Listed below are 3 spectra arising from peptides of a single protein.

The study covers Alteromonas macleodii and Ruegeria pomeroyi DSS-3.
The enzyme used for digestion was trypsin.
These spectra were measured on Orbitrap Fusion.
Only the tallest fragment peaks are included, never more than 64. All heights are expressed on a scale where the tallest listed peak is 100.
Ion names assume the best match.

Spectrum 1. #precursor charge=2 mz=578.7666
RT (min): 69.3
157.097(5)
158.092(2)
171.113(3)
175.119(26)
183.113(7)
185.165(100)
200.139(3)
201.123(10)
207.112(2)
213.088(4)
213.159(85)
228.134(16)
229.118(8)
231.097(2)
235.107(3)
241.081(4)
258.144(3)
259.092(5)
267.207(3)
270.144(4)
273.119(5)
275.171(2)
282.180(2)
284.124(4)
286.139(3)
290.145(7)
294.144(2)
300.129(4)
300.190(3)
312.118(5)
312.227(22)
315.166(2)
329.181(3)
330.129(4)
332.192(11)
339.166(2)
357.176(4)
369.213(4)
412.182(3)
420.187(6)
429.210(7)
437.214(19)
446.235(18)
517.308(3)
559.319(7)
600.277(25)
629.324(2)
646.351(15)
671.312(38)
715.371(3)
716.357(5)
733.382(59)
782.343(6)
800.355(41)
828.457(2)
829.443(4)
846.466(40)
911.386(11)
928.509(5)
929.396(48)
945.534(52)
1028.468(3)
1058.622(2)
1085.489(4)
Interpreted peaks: 175.119 = y1 +R, 290.145 = y2 +D, 437.214 = y3 +F, 600.277 = y4 +Y, 671.312 = y5 +A, 800.355 = y6 +E, 929.396 = y7 +E, 1028.468 = y8 +V, 1085.489 = y9 +G, 228.134 = b3 +AGV, 357.176 = b4 +E, 158.092 = y1-NH3, 273.119 = y2-NH3, 420.187 = y3-NH3, 782.343 = y6-H2O, 911.386 = y7-H2O, 339.166 = b4-H2O, 200.139 = a3, 329.181 = a4, 286.139 = internal GVE, 312.118 = internal EEA-H2O, 330.129 = internal EEA
Potential peptides: {"AGVEEAYFDR": "99%"}
Probably mixed in: VIVISSINGQK (2+), giving 213.159 = b2, 275.171 = y2, 312.227 = b3, 332.192 = y3, 446.235 = y4, 559.319 = y5, 646.351 = y6, 733.382 = y7, 846.466 = y8, 945.534 = y9, 1058.622 = y10

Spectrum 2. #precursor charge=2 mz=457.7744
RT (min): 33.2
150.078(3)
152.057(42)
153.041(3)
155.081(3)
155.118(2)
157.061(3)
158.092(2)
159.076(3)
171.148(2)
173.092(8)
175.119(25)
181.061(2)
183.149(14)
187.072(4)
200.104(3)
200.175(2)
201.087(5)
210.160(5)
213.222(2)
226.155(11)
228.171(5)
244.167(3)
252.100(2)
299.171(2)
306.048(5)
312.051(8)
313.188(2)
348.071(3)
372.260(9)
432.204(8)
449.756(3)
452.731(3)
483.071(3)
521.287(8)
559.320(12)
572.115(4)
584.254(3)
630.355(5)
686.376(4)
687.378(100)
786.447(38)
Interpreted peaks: 175.119 = y1 +R, 559.320 = y5, 630.355 = y6 +A, 687.378 = y7 +G, 786.447 = y8 +V, 228.171 = b2 +KV, 158.092 = y1-NH3, 210.160 = b2-H2O, 200.175 = a2, 173.092 = internal AE-CO, 200.104 = internal GAA, 201.087 = internal AE, 299.171 = internal VGAA, 313.188 = internal GAAI
Potential peptides: {"KVGAAIAER": "99%"}

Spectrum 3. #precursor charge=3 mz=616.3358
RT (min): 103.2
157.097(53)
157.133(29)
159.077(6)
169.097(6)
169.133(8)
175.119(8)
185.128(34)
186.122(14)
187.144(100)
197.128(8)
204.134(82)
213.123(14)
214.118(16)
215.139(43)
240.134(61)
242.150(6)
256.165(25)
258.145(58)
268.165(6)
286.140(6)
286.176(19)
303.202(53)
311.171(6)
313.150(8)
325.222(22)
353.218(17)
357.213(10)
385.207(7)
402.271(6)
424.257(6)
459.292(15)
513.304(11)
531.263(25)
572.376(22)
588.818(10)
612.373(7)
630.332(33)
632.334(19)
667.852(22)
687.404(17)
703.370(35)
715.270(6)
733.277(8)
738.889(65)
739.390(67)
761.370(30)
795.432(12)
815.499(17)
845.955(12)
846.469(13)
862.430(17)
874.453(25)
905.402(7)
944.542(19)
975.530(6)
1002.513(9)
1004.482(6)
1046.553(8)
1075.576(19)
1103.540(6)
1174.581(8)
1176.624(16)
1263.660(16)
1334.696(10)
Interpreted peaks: 204.134 = y2 +GK, 303.202 = y3 +V, 402.271 = y4 +V, 459.292 = y5 +G, 572.376 = y6 +L, 687.404 = y7 +D, 815.499 = y8 +K, 944.542 = y9 +E, 1075.576 = y10 +M, 1176.624 = y11 +T, 588.818 = y11 2+, 1263.660 = y12 +S, 632.334 = y12 2+, 1334.696 = y13 +A, 667.852 = y13 2+, 703.370 = y14 2+ +A, 738.889 = y15 2+ +A, 795.432 = y16 2+ +L, 845.955 = y17 2+ +T, 157.097 = b2 +GV, 258.145 = b3 +T, 513.304 = b6 +LAA, 186.122 = y2-H2O, 286.176 = y3-NH3, 240.134 = b3-H2O, 353.218 = b4-H2O, 424.257 = b5-H2O, 157.133 = internal LA-CO, 159.077 = internal AS, 185.128 = internal LA, 187.144 = internal TL-CO, 197.128 = internal TL-H2O, 214.118 = internal AAA, 215.139 = internal TL, 256.165 = internal LAA, 286.140 = internal DLG, 357.213 = internal KDL, 385.207 = internal DLGV, 739.390 = y15 2+ M+1
Potential peptides: {"GVTLAAASTMEKDLGVVGK": "99%"}

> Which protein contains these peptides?
Large ribosomal subunit protein uL18 (rplR, Q5LW42, Ruegeria pomeroyi).

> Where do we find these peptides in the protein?
GVTLAAASTMEKDLGVVGK (49-67), KVGAAIAER (75-83), AGVEEAYFDR (87-96).

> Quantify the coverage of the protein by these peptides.
Together they cover 38 out of 119 residues (32%).